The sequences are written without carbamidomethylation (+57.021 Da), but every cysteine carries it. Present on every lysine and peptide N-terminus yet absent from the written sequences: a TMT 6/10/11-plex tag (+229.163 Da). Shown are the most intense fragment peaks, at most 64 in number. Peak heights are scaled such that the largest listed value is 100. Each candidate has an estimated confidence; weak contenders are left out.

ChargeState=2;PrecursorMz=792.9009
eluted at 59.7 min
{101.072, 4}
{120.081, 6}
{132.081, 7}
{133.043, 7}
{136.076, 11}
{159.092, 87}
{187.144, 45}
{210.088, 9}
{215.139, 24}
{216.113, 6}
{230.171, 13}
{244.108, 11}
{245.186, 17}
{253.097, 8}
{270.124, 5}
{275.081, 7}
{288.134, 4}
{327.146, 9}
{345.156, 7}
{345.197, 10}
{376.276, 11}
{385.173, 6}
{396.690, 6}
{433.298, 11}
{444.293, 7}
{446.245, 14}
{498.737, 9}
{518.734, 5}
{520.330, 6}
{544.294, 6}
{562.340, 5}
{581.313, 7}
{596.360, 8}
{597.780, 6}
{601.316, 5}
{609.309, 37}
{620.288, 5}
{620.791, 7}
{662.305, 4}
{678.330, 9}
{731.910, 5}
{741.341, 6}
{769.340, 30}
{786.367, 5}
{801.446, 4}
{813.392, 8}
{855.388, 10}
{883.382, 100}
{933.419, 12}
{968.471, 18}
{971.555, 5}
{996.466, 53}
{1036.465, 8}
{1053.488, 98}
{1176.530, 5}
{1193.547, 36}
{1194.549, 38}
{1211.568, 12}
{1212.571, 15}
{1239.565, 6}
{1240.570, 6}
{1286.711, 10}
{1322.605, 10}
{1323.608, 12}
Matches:
- DTYCNLGWTLL: firm
Modified residues: only the fixed ones | Mass error: +1.0 ppm | Taxon: Mus musculus | Measured neutral mass: 1583.787 Da | Specificity: one end was not made by the enzyme | Order not fixed by the main ion series: none
Interpreted peaks:
{101.072, 4} [unassigned]
{120.081, 6} [unassigned]
{132.081, 7} [unassigned]
{133.043, 7} [immonium C(cam)]
{136.076, 11} [immonium Y]
{159.092, 87} [immonium W]
{187.144, 45} [int. TL-CO]
{210.088, 9} [unassigned]
{215.139, 24} [int. TL]
{216.113, 6} [int. GW-CO]
{230.171, 13} [tag ion]
{244.108, 11} [int. GW]
{245.186, 17} [y2]
{253.097, 8} [unassigned]
{270.124, 5} [int. WT-H2O]
{275.081, 7} [int. CN]
{288.134, 4} [int. WT]
{327.146, 9} [int. GWT-H2O]
{345.156, 7} [int. GWT]
{345.197, 10} [b1]
{376.276, 11} [unassigned]
{385.173, 6} [unassigned]
{396.690, 6} [unassigned]
{433.298, 11} [unassigned]
{444.293, 7} [unassigned]
{446.245, 14} [b2]
{498.737, 9} [unassigned]
{518.734, 5} [unassigned]
{520.330, 6} [unassigned]
{544.294, 6} [unassigned]
{562.340, 5} [unassigned]
{581.313, 7} [a3]
{596.360, 8} [unassigned]
{597.780, 6} [unassigned]
{601.316, 5} [unassigned]
{609.309, 37} [b3]
{620.288, 5} [unassigned]
{620.791, 7} [unassigned]
{662.305, 4} [unassigned]
{678.330, 9} [unassigned]
{731.910, 5} [unassigned]
{741.341, 6} [a4]
{769.340, 30} [b4]
{786.367, 5} [unassigned]
{801.446, 4} [unassigned]
{813.392, 8} [unassigned]
{855.388, 10} [a5]
{883.382, 100} [b5]
{933.419, 12} [unassigned]
{968.471, 18} [a6]
{971.555, 5} [unassigned]
{996.466, 53} [b6]
{1036.465, 8} [b7-NH3]
{1053.488, 98} [b7]
{1176.530, 5} [unassigned]
{1193.547, 36} [unassigned]
{1194.549, 38} [unassigned]
{1211.568, 12} [a8]
{1212.571, 15} [a8 13C]
{1239.565, 6} [b8]
{1240.570, 6} [b8 13C]
{1286.711, 10} [unassigned]
{1322.605, 10} [b9-H2O]
{1323.608, 12} [b9-H2O 13C]

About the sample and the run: The sample under study is from Mus musculus. Sample details: strain: NOD; fraction: HiRIEF fraction 02. The peptides come from proteins digested with trypsin. Spectra from Q Exactive HF, fragmentation method HCD.